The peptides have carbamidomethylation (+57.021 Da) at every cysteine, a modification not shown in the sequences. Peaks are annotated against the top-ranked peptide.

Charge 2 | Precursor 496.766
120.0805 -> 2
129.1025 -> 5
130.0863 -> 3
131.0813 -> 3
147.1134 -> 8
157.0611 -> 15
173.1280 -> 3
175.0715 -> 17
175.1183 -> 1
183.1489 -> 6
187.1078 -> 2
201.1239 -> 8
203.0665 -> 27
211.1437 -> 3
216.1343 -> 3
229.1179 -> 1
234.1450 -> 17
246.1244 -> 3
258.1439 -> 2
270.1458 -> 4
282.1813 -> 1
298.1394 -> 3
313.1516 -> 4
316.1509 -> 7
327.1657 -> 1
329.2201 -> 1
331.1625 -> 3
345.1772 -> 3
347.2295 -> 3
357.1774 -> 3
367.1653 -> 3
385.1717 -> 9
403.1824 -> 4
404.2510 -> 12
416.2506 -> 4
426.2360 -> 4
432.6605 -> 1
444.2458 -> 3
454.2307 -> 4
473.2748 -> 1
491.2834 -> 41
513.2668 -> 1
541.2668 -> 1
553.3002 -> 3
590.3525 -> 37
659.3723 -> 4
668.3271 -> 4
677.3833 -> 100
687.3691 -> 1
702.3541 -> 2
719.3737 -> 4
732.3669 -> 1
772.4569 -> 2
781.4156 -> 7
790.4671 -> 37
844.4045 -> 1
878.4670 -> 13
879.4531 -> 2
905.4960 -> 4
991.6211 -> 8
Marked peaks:
ion	m/z
y1-H2O	129.1025
y1-NH3	130.0863
y1	147.1134
int LS-CO	173.1280
a2	175.0715
int SV	187.1078
int LS	201.1239
b2	203.0665
y2-H2O	216.1343
int DL	229.1179
y2	234.1450
int SGL	258.1439
b3-H2O	298.1394
b3	316.1509
y3-H2O	329.2201
int SVSG	331.1625
int SGLS	345.1772
y3	347.2295
b4-H2O	385.1717
b4	403.1824
y4	404.2510
y9-H2O++	444.2458
y5-H2O	473.2748
y5	491.2834
y6	590.3525
y7-H2O	659.3723
y7	677.3833
y8-H2O	772.4569
y8	790.4671
y9	905.4960
Top candidate: SDLSVSGLSK
Probability: 99%
PTMs: none | Molecular formula: C41H73N11O17 | Monoisotopic mass: 991.5186 Da | Matched intensity: 77% | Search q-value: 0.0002

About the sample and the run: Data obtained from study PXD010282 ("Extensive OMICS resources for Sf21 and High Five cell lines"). The study's record names Spodoptera frugiperda and Trichoplusia ni. Recorded for this sample: strain: High Five; material: cells; extract: tryptic peptides, high pH reversed-phase prefractionated; method: MaxQuant Andromeda peak list, HCD FTMS. Proteins were subjected to digestion with trypsin. Fragment peaks have been charge-reduced to 1+ wherever their charge could be determined.